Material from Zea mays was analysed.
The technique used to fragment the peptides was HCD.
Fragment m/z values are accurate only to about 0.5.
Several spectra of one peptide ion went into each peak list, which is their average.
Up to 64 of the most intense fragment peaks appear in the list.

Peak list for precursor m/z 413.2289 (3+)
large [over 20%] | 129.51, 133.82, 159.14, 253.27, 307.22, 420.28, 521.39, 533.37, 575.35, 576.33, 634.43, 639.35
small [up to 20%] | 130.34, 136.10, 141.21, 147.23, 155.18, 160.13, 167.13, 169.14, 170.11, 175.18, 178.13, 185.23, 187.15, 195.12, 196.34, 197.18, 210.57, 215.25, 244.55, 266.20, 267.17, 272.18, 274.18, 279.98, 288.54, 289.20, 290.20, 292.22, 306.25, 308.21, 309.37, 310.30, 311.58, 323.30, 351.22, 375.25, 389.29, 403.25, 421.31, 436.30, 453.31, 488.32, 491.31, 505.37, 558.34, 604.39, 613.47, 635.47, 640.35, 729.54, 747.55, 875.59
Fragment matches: 141.21 is a2, 147.23 is y1, 169.14 is b2, 289.20 is y2-18, 307.22 is y2, 403.25 is y3-17, 420.28 is y3, 421.31 is y3 13C, 491.31 is b5, 521.39 is y4, 604.39 is b6, 634.43 is y5, 635.47 is y5 13C, 729.54 is y6-18, 747.55 is y6, 875.59 is y7
Top hit: APGHQILTIC[+57.0215]K (0.99)
PTMs: carbamidomethylation on C10; Elemental formula: C54H92N16O15S; Calculated monoisotopic mass: 1236.6649 Da; Residues the ladder does not order: A1-P2, G3-H4